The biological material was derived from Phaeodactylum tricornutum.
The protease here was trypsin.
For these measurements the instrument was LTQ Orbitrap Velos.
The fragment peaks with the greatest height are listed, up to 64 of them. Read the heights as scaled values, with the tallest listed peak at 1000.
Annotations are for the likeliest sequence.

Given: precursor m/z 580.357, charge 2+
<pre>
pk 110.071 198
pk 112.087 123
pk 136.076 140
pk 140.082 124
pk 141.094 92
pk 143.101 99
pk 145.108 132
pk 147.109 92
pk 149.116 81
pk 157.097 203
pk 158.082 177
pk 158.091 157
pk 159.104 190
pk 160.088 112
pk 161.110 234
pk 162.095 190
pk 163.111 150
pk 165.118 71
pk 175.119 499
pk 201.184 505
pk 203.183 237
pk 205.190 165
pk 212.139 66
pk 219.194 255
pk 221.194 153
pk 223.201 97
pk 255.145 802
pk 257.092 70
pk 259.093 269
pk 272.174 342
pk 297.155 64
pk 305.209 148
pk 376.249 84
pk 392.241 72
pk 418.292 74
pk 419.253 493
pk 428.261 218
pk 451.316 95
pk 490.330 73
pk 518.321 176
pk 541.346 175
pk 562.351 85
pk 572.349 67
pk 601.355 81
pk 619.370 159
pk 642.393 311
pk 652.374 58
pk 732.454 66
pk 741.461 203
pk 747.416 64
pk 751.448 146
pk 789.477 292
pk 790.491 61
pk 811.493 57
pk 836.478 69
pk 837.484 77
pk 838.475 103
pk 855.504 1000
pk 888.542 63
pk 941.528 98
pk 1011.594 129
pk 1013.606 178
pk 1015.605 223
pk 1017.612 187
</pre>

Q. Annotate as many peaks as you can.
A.
ion	m/z
y1	175.119
y2	272.174
y4	428.261
y5	541.346
y6	642.393
y7	741.461
b1	419.253
b2	518.321
b3	619.370
b4	732.454
b5	789.477
b6	888.542
y1-NH3	158.091
y2-NH3	255.145
b3-H2O	601.355
a2	490.330
R-NH3 immonium	112.087

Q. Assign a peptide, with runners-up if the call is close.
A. [+304.2054]-NVTLGVPR
Confidence: 99%

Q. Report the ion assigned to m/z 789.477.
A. At m/z 789.477 the ion is b5, which denotes the first 5 residues (NVTLG), charge 1+.

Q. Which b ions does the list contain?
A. b1, b2, b3, b4, b5 and b6.

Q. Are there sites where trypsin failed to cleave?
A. Zero.